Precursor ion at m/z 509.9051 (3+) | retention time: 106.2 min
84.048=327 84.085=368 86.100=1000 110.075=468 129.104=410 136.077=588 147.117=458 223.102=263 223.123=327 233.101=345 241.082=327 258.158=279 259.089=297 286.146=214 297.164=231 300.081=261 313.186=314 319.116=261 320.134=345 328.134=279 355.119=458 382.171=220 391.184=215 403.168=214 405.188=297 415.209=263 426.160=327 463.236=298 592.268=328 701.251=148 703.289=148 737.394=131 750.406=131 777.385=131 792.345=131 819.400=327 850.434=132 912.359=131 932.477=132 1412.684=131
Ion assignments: 136.08 imm. Y | 241.08 b2-H2O | 259.09 b2 | 463.24 y4 | 592.27 y5 | 703.29 y6-NH3 | 819.40 y7 | 932.48 y8
First choice: EESYSIVQENAMK
Posterior probability: 0.90
Also possible: -
Modifications: none; Precursor error: +0.8 ppm; Share of listed intensity explained: 21%; From protein: Adenylosuccinate lyase (purB, P56468); Protein positions: 369-381; Organism: Helicobacter pylori; Precursor neutral mass: 1526.693 Da; Residues whose order the peaks leave open: S3-S5, V7-Q8, N10-K13

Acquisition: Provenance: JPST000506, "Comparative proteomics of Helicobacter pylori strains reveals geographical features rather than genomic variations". Peptides were produced with trypsin as the protease.